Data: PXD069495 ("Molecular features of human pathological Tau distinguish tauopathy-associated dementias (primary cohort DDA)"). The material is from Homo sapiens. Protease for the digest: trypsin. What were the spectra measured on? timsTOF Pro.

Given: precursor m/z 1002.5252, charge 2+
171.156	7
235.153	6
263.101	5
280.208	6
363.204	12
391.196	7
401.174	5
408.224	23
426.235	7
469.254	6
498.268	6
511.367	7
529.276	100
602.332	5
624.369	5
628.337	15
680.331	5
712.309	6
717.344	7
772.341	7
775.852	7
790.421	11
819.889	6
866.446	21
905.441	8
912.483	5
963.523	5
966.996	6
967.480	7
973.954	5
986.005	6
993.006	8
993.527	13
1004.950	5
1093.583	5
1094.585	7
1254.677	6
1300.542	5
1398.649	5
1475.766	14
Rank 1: VQ(-17.03)SKIGSLDNITHVPGGGNK (doubtful, 30%) / something unlisted (leaning, 70%)
Observed mass: 2003.036 Da
Peaks accounted for: b4-H2O = 408.224 | b4 = 426.235 | y6 = 529.276 | y7 = 628.337 | y9 = 866.446 | parent-H2O++ = 993.527 | y11 = 1093.583 | y11 isotope = 1094.585 | b14 = 1475.766